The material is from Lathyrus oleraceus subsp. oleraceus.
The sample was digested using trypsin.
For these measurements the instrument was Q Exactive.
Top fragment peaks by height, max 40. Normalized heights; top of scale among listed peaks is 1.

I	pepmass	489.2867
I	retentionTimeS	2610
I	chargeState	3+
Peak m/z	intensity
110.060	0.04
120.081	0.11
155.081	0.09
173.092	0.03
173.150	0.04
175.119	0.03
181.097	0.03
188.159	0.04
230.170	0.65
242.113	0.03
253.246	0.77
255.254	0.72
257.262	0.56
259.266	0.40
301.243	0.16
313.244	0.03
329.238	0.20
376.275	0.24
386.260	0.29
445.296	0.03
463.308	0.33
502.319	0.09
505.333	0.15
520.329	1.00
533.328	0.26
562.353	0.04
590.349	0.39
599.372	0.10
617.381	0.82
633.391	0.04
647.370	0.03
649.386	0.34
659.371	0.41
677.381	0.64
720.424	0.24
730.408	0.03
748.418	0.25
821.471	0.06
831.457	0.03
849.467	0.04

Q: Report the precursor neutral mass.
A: (m/z − 1.00728) × 3 = 1464.838 Da.

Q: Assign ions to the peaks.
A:
y1: 376.275
y2: 463.308
y3: 520.329
y4: 617.381
b1: 329.238
b2: 386.260
b3: 533.328
b4: 590.349
b5: 677.381
b6: 748.418
b7: 849.467
y2-H2O: 445.296
y3-H2O: 502.319
y4-H2O: 599.372
b5-H2O: 659.371
b6-H2O: 730.408
b7-H2O: 831.457
a1: 301.243
a3: 505.333
a4: 562.353
a5: 649.386
a6: 720.424
a7: 821.471
internal-PG: 155.081
internal-AT: 173.092
internal-PGS: 242.113
imm(F): 120.081
whole tag: 230.170

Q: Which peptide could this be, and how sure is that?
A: (tmt)-VGFGSATPGSK(tmt), 0.99